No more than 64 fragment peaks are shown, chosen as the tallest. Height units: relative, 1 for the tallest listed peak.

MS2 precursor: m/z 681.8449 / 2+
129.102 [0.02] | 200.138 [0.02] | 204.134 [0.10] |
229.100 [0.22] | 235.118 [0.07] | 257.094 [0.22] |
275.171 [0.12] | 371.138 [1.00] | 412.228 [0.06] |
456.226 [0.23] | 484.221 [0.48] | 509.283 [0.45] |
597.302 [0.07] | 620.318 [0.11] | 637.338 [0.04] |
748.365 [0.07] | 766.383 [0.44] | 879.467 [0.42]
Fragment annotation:
204.13 → y2+ +GK
275.17 → y3+ +A
412.23 → y4+ +H
509.28 → y5+ +P
637.34 → y6+ +Q
766.38 → y7+ +E
879.47 → y8+ +L
257.09 → b2+ +C(pyrocam)I
371.14 → b3+ +N
484.22 → b4+ +L
597.30 → b5+ +L
129.10 → y1-H2O+
620.32 → y6-NH3+
748.37 → y7-H2O+
229.10 → a2+
456.23 → a4+
235.12 → int(PH)
Possible sequences:
1. C(pyrocam)INLLEQPHAGK, 75%
2. none of these, 25%

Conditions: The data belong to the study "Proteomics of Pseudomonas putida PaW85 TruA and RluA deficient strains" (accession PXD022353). The sample under study is from Pseudomonas putida KT2440. The sample: strain: PaW85 (KT2440 isogenic); material: whole cells; genotype: wild type; medium: M9 glucose + casamino acids; time: mid-log phase. The digest was prepared with trypsin. Instrument: LTQ Orbitrap XL.